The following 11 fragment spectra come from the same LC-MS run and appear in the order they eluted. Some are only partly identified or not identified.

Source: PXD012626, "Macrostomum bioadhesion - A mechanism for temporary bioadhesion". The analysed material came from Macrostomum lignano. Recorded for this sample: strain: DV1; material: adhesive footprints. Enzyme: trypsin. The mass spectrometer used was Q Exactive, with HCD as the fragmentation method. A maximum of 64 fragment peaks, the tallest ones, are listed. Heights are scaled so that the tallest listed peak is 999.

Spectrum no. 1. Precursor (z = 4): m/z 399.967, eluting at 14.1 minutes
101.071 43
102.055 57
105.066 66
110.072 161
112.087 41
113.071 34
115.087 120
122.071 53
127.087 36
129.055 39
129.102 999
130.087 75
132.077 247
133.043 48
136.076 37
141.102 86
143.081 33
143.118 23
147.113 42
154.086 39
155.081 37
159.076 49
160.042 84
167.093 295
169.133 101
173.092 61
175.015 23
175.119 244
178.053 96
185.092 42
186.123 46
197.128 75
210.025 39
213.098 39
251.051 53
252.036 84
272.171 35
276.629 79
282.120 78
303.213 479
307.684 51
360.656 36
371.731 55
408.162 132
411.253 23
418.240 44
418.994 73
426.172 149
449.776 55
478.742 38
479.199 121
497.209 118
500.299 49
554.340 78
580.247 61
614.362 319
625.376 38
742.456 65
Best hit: [Carbamidomethyl]-HSGSATTGVKPVDKR
Probability: 35%
Lower-ranked matches: H[Carbamidomethyl]SGSATTGVKPVDKR (prob. 35%)
Ion assignments under the best match: [(110.072, "imm H"), (112.087, "imm R-NH3"), (155.081, "internal AT-H2O"), (159.076, "internal SA"), (167.093, "a1"), (169.133, "internal PV-CO"), (173.092, "internal AT"), (175.119, "y1"), (197.128, "internal PV"), (282.120, "b2"), (303.213, "y2"), (307.684, "y5^2+"), (371.731, "y6^2+"), (408.162, "b4-H2O"), (418.240, "y3"), (426.172, "b4"), (449.776, "y8^2+"), (479.199, "b5-H2O"), (497.209, "b5"), (500.299, "y9^2+"), (580.247, "b6-H2O"), (614.362, "y5"), (742.456, "y6")]

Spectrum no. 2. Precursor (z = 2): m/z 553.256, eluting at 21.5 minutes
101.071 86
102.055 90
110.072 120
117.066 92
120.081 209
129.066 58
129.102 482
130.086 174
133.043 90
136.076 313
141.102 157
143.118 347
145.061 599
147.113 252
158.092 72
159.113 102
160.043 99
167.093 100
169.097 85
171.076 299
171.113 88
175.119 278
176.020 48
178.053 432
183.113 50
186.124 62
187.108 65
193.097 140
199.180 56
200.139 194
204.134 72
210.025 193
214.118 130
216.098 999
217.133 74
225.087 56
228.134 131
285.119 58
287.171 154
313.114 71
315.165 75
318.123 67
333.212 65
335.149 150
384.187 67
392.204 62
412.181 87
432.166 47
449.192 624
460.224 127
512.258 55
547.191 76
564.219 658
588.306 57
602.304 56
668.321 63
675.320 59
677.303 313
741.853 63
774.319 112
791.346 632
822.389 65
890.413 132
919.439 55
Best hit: SGAVNLN[Deamidated]NC[Carbamidomethyl]R
Probability: 98%
Modified residues: deamidation on N7 and carbamidomethylation on C9
Elemental formula: C42H72N16O17S
Share of listed intensity explained: 58%
Bond coverage: 8 of 9
Ion assignments: [(101.071, "internal GA-CO"), (117.066, "a2"), (129.066, "internal GA"), (133.043, "imm C(cam)"), (143.118, "internal AV-CO"), (145.061, "b2"), (158.092, "y1-NH3"), (171.113, "internal AV"), (175.119, "y1"), (186.124, "internal VN-CO"), (200.139, "internal NL-CO"), (214.118, "internal VN"), (216.098, "b3"), (228.134, "internal NL"), (287.171, "a4"), (315.165, "b4"), (318.123, "y2-NH3"), (335.149, "y2"), (412.181, "b5-NH3"), (432.166, "y3-NH3"), (449.192, "y3"), (547.191, "y4-NH3"), (564.219, "y4"), (677.303, "y5"), (774.319, "y6-NH3"), (791.346, "y6"), (890.413, "y7")]

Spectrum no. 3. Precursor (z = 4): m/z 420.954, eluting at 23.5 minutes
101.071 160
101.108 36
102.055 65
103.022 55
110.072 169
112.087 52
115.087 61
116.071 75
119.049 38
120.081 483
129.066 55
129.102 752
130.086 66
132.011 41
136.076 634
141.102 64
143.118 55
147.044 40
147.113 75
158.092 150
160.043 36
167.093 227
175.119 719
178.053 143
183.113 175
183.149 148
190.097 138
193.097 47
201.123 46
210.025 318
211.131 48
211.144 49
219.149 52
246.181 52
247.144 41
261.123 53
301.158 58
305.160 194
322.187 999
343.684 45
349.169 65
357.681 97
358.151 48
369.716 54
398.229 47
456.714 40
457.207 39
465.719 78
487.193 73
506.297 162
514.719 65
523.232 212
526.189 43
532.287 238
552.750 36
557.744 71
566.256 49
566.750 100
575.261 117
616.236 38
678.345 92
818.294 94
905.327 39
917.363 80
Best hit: KVEYH[Carbamidomethyl]ESDSQVFR
Probability: 60%
Lower-ranked matches: KVE[Carbamidomethyl]YHESDSQVFR (prob. 10%)
Ion assignments under the best match: [(101.071, "imm Q"), (101.108, "a1"), (102.055, "imm E"), (110.072, "imm H"), (112.087, "imm R-NH3"), (120.081, "imm F"), (136.076, "imm Y"), (158.092, "y1-NH3"), (175.119, "y1"), (211.131, "y3^2+"), (211.144, "b2-NH3"), (219.149, "internal VF-CO"), (247.144, "internal VF"), (305.160, "y2-NH3"), (322.187, "y2"), (349.169, "b5-NH3^2+"), (357.681, "b5^2+"), (358.151, "internal YH[Carbamidomethyl]"), (456.714, "b7-H2O^2+"), (457.207, "b7-NH3^2+"), (465.719, "b7^2+"), (487.193, "internal EYH[Carbamidomethyl]"), (514.719, "b8-NH3^2+"), (523.232, "b8^2+"), (526.189, "internal H[Carbamidomethyl]ESD"), (532.287, "y4-NH3"), (557.744, "b9-H2O^2+"), (566.750, "b9^2+"), (616.236, "internal EYH[Carbamidomethyl]E")]

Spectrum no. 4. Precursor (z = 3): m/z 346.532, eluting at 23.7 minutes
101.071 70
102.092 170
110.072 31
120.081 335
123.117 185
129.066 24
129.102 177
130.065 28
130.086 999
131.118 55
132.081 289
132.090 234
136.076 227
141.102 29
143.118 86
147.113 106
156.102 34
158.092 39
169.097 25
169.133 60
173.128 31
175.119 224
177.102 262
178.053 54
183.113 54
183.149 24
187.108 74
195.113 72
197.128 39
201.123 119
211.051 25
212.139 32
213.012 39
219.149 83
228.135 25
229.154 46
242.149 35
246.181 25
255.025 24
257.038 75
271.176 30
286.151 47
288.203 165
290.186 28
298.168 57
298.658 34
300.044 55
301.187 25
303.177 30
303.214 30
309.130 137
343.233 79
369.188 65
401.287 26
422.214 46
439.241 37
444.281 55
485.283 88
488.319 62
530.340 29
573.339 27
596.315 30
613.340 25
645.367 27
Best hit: NH[Carbamidomethyl]IQSIIR
Probability: 25%
Lower-ranked matches: [Carbamidomethyl]-NHIQSIIR (prob. 15%)
Ion assignments under the best match: [(101.071, "imm Q"), (110.072, "imm H"), (158.092, "y1-NH3"), (175.119, "y1"), (271.176, "y2-NH3"), (288.203, "y2"), (309.130, "b2"), (401.287, "y3"), (422.214, "b3"), (488.319, "y4")]

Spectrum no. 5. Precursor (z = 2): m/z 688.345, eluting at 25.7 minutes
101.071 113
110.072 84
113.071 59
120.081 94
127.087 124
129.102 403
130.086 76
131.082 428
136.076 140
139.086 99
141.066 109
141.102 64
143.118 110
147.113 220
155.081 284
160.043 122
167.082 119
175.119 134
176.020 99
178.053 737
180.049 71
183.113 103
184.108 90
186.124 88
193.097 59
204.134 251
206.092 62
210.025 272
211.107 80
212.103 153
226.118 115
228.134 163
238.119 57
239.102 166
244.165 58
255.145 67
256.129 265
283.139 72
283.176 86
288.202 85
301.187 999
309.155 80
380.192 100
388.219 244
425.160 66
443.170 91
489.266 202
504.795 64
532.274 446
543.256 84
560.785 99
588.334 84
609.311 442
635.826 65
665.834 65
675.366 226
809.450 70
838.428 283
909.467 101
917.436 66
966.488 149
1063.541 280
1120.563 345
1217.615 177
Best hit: [Carbamidomethyl]-TPGPGAYSVTSPGK
Probability: 75%
Ion assignments: [(127.087, "internal PG-CO"), (129.102, "y1-H2O"), (130.086, "y1-NH3"), (131.082, "a1"), (136.076, "imm Y"), (147.113, "y1"), (155.081, "internal PG"), (186.124, "y2-H2O"), (204.134, "y2"), (212.103, "internal GPG"), (226.118, "internal PGA"), (228.134, "a2"), (238.119, "b2-H2O"), (256.129, "b2"), (283.139, "internal GPGA"), (283.176, "y3-H2O"), (301.187, "y3"), (309.155, "internal PGPG"), (380.192, "internal PGPGA"), (388.219, "y4"), (489.266, "y5"), (532.274, "y11^2+"), (543.256, "internal PGPGAY"), (560.785, "y12^2+"), (588.334, "y6"), (609.311, "y13^2+"), (675.366, "y7"), (838.428, "y8"), (909.467, "y9"), (966.488, "y10"), (1063.541, "y11"), (1120.563, "y12"), (1217.615, "y13")]

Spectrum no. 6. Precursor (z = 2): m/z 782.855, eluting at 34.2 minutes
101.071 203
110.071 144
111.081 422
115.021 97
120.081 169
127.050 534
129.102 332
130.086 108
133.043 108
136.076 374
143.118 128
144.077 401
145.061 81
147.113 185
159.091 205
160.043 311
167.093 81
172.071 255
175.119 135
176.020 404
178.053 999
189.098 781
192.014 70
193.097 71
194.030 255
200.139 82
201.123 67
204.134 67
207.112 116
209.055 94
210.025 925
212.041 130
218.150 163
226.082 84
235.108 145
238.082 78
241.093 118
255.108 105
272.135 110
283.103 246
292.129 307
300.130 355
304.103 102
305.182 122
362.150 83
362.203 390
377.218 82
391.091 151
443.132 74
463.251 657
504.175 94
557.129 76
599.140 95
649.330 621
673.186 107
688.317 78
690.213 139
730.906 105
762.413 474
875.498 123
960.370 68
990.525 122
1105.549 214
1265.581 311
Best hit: [Carbamidomethyl]-NQC[Carbamidomethyl]DDILWTGSAK
Probability: 80%
Ion assignments: [(101.071, "imm Q"), (129.102, "y1-H2O"), (130.086, "y1-NH3"), (133.043, "imm C(cam)"), (144.077, "a1"), (147.113, "y1"), (159.091, "imm W"), (172.071, "b1"), (200.139, "y2-H2O"), (201.123, "y2-NH3"), (218.150, "y2"), (272.135, "a2"), (283.103, "b2-NH3"), (300.130, "b2"), (305.182, "y3"), (362.203, "y4"), (391.091, "internal C[Carbamidomethyl]DD"), (443.132, "b3-NH3"), (463.251, "y5"), (504.175, "internal C[Carbamidomethyl]DDI"), (649.330, "y6"), (673.186, "b5-NH3"), (688.317, "y12-H2O^2+"), (690.213, "b5"), (762.413, "y7"), (875.498, "y8"), (990.525, "y9"), (1105.549, "y10"), (1265.581, "y11")]

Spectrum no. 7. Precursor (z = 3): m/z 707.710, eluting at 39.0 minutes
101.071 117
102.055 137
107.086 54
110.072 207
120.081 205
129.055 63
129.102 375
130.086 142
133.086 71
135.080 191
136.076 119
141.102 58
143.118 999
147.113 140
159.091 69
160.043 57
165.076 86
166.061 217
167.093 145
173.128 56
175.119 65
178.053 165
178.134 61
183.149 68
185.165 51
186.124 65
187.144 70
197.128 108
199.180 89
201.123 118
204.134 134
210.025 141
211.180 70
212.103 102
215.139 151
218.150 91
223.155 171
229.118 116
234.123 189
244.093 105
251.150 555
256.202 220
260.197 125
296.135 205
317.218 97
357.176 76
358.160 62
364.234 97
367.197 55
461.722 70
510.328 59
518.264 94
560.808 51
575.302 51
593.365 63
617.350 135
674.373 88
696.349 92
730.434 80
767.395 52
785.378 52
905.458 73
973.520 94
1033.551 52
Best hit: LHLNK[Carbamidomethyl]EQDLNEIVEELK
Probability: 30%
Lower-ranked matches: LHLNKE[Carbamidomethyl]QDLNEIVEELK (prob. 20%); LHLNKEQD[Carbamidomethyl]LNEIVEELK (prob. 20%)
Ion assignments under the best match: [(101.071, "imm Q"), (102.055, "imm E"), (110.072, "imm H"), (129.102, "y1-H2O"), (130.086, "y1-NH3"), (147.113, "y1"), (223.155, "a2"), (251.150, "b2"), (260.197, "y2"), (357.176, "internal QDL"), (358.160, "internal VEE"), (364.234, "b3"), (518.264, "b8^2+"), (617.350, "y5"), (696.349, "b11^2+"), (730.434, "y6"), (973.520, "y8")]

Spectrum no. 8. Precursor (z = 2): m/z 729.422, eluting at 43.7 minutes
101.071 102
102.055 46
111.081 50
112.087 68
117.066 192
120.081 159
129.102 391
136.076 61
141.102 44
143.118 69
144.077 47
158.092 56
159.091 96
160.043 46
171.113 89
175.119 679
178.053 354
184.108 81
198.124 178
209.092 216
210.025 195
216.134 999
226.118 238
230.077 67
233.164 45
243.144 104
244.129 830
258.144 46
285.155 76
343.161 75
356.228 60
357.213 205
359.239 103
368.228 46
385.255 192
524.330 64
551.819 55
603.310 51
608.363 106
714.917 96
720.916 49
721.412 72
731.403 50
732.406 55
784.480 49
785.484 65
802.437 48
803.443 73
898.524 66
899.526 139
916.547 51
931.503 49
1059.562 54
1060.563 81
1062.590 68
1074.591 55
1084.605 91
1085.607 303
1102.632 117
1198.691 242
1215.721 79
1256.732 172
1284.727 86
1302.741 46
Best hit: [Carbamidomethyl]-SVIWNFIRPIR
Probability: 40%
Ion assignments: [(112.087, "imm R-NH3"), (117.066, "a1"), (120.081, "imm F"), (158.092, "y1-NH3"), (159.091, "imm W"), (175.119, "y1"), (216.134, "a2"), (226.118, "b2-H2O"), (244.129, "b2"), (357.213, "b3"), (368.228, "y3-NH3"), (385.255, "y3"), (524.330, "y4-NH3"), (720.916, "p-NH3^2+"), (721.412, "p-NH3^2+ 13C"), (784.480, "y6-NH3"), (898.524, "y7-NH3"), (1084.605, "y8-NH3")]

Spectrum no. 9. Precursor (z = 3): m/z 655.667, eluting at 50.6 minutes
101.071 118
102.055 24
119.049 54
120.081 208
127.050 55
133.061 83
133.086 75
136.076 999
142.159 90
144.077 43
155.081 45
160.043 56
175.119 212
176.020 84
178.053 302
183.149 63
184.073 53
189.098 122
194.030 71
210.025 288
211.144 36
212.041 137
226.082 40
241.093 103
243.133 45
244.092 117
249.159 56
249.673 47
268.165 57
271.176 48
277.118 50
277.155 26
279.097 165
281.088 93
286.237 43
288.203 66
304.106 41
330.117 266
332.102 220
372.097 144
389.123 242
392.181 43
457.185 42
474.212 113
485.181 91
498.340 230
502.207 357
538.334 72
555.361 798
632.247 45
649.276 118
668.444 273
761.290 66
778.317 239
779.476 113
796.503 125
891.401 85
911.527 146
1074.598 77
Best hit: [Carbamidomethyl]-NC[Carbamidomethyl]GLFELYDQLGPIIR
Probability: 85%
Modified residues: carbamidomethylation on the N-terminus and carbamidomethylation on C2
Elemental formula: C88H137N23O26S
Share of listed intensity explained: 75%
Bond coverage: 13 of 15
Ion assignments: [(101.071, "imm Q"), (102.055, "imm E"), (120.081, "imm F"), (136.076, "imm Y"), (144.077, "a1"), (155.081, "internal GP"), (175.119, "y1"), (183.149, "internal PI-CO"), (211.144, "internal PI"), (243.133, "internal EL"), (244.092, "internal DQ"), (249.159, "internal LY-CO"), (249.673, "y4^2+"), (268.165, "internal LGP"), (271.176, "y2-NH3"), (277.118, "internal FE"), (277.155, "internal LY"), (279.097, "internal YD"), (288.203, "y2"), (304.106, "a2"), (332.102, "b2"), (372.097, "b3-NH3"), (389.123, "b3"), (392.181, "internal LYD"), (474.212, "a4"), (485.181, "b4-NH3"), (498.340, "y4"), (502.207, "b4"), (538.334, "y5-NH3"), (555.361, "y5"), (632.247, "b5-NH3"), (649.276, "b5"), (668.444, "y6"), (761.290, "b6-NH3"), (778.317, "b6"), (779.476, "y7-NH3"), (796.503, "y7"), (891.401, "b7"), (911.527, "y8"), (1074.598, "y9")]

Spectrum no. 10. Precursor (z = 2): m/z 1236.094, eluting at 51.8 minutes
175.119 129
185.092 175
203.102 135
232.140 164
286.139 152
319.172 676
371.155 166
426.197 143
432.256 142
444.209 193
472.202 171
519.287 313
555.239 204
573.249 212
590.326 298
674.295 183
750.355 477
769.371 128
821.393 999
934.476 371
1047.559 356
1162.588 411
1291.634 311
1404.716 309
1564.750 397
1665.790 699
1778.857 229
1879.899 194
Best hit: TTTSAETLTC[Carbamidomethyl]LEDLIAC[Carbamidomethyl]ASISGR at M+1
Probability: 99%
Modified residues: carbamidomethylation on C10 and carbamidomethylation on C17
Elemental formula: C100H172N28O40S2
Share of listed intensity explained: 85%
Bond coverage: 16 of 22
Ion assignments: [(175.119, "y1"), (185.092, "b2-H2O"), (203.102, "b2"), (232.140, "y2"), (286.139, "b3-H2O"), (319.172, "y3"), (432.256, "y4"), (444.209, "b5-H2O"), (519.287, "y5"), (573.249, "b6-H2O"), (590.326, "y6"), (674.295, "b7-H2O"), (750.355, "y7"), (821.393, "y8"), (934.476, "y9"), (1047.559, "y10"), (1162.588, "y11"), (1291.634, "y12"), (1404.716, "y13"), (1564.750, "y14"), (1665.790, "y15")]

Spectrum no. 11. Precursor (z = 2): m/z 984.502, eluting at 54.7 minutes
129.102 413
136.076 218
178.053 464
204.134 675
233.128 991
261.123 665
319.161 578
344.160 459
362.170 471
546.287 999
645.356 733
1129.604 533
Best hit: GGSPYTYLEELIVNIN[Deamidated]GK
Probability: 90%
Modified residues: deamidation on N16
Elemental formula: C89H138N20O30
Share of listed intensity explained: 94%
Bond coverage: 5 of 17
Ion assignments: [(129.102, "y1-H2O"), (136.076, "imm Y"), (204.134, "y2"), (233.128, "internal PY-CO"), (261.123, "internal PY"), (319.161, "y3"), (344.160, "internal PYT-H2O"), (362.170, "internal PYT"), (546.287, "y5"), (645.356, "y6"), (1129.604, "y10")]